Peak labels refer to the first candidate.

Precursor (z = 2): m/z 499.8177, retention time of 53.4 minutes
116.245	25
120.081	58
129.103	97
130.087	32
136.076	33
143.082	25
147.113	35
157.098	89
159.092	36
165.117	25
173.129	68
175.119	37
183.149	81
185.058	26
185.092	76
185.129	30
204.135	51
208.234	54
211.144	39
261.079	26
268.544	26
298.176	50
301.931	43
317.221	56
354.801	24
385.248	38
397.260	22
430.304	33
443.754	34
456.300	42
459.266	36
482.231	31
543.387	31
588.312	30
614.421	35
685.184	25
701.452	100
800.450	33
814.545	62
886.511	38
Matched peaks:
| m/z | ion |
|---|---|
| 129.103 | y1-18 |
| 130.087 | y1-17 |
| 147.113 | y1 |
| 157.098 | a2 |
| 185.092 | b2 |
| 204.135 | y2 |
| 298.176 | b3 |
| 317.221 | y3 |
| 385.248 | internal LSAI |
| 430.304 | y4 |
| 456.300 | y9(2+) |
| 543.387 | y5 |
| 614.421 | y6 |
| 701.452 | y7 |
| 814.545 | y8 |
Peptide call: SPLSAILLGK
ID confidence: very strong
Modified residues: none
Chemical formula: C46H83N11O13
Precursor mass error: +3.7 ppm
Observed mass: 997.621 Da

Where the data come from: Protease used: trypsin. The instrument in this experiment was Q Exactive; ions were fragmented by HCD.